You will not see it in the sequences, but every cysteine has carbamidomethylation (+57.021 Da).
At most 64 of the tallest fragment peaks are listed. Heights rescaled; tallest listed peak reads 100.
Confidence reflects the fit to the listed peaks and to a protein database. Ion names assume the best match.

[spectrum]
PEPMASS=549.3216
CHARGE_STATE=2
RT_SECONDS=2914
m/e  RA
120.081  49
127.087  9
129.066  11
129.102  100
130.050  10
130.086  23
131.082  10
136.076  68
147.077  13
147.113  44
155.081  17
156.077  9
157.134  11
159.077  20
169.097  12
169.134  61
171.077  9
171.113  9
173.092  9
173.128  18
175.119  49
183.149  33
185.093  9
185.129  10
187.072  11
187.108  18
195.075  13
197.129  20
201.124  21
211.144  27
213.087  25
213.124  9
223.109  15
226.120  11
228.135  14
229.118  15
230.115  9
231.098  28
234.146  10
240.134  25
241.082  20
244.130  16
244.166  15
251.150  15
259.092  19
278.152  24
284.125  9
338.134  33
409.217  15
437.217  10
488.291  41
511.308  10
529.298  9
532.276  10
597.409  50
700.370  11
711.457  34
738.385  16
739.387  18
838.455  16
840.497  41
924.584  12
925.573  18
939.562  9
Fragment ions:
mz,ion
175.119,y1 +R
597.409,y5
711.457,y6 +N
840.497,y7 +E
939.562,y8 +V
159.077,b2 +GT
240.134,b3-H2O
131.082,a2
Sequence: GTVENPILVR
Estimated confidence: 0.99
Modifications: none
Elemental formula: C48H84N14O15
Mass error: +4.2 ppm
Intensity explained: 18%
Bonds covered: 5 of 9
From protein: Cytochrome c oxidase subunit 4 (COX4, A0ABP0D5K6)
Location: 100-109
Precursor neutral mass: 1096.629 Da
Residues the ladder does not order: G1-T2, P6-V9

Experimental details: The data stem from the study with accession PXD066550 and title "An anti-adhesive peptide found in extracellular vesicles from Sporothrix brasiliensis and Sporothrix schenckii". Sampled organism(s): Sporothrix sp. The proteins were cleaved with trypsin. The measurements used Orbitrap Exploris 480 as the mass spectrometer and HCD for fragmentation.